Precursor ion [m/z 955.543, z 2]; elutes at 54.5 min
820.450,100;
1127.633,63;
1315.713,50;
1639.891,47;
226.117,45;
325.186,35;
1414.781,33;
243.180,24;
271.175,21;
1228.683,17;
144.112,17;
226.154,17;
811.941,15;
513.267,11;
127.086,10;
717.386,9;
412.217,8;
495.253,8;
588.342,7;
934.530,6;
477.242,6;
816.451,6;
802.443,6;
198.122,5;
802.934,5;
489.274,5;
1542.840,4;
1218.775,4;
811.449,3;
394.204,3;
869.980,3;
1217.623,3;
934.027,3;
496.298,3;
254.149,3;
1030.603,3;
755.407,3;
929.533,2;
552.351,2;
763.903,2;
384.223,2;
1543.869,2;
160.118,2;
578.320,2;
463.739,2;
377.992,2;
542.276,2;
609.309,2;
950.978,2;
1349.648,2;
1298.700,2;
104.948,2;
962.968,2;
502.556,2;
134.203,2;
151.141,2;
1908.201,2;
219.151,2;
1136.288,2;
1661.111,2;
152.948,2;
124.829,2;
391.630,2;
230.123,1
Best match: [+43.0058]-KVPQVSTPTLVEVSRNL [90%]
Calculated mass: 1909.0633 Da; Intensity explained: 81%; From protein: Albumin (ALB, P02768); Residues: 438-454; Order not fixed by the main ion series: P8-T9, S14-L17
Fragment assignments: 144.112 = a1, 198.122 = internal PQ-CO, 226.117 = internal PQ, 243.180 = a2, 254.149 = b2-NH3, 271.175 = b2, 325.186 = internal VPQ, 412.217 = internal PQVS, 489.274 = y4, 513.267 = internal PQVST, 578.320 = b5-NH3, 588.342 = y5, 717.386 = y6, 811.449 = y15-H2O++, 811.941 = y15-NH3++, 816.451 = y7, 820.450 = y15++, 869.980 = y16++, 929.533 = y8, 1127.633 = y10, 1228.683 = y11, 1315.713 = y12, 1414.781 = y13, 1542.840 = y14, 1639.891 = y15

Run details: The sample analysed here came from Homo sapiens. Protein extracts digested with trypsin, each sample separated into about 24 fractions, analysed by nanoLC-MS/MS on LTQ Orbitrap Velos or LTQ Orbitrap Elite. Note that fragmentation was by HCD.